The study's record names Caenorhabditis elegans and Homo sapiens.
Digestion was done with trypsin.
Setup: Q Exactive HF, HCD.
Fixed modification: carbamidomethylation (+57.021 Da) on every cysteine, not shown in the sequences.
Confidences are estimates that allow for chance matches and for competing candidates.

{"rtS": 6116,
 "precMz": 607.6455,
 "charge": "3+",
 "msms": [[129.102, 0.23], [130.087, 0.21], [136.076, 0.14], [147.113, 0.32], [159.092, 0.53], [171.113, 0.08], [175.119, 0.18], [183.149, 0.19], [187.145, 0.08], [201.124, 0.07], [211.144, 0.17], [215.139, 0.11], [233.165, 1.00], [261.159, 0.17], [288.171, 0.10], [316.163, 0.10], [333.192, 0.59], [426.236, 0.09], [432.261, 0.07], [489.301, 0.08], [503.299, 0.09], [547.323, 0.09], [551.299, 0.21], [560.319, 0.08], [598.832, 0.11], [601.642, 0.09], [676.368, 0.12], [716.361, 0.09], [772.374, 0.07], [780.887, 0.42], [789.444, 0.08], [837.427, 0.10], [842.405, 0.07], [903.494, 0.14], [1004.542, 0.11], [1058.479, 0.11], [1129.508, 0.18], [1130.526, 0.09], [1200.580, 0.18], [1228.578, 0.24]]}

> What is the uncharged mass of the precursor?
The neutral mass is 1819.915 Da, from (m/z − 1.00728) × 3.

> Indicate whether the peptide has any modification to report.
No modifications to list.

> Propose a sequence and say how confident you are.
FIEENREALSEAVWK (prob. 0.99)

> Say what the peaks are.
y1	147.113
y2	333.192
y3	432.261
y4	503.299
y8	903.494
y12^2	716.361
y13^2	780.887
y14^2	837.427
b2	261.159
y1-H2O	129.102
y1-NH3	130.087
y2-NH3	316.163
a2	233.165
precursor-H2O^3	601.642
internal-AV	171.113
internal-LS	201.124
imm. W	159.092

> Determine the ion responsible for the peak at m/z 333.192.
The annotation at m/z 333.192 is y2, which stands for the last 2 residues (WK), charge 1+.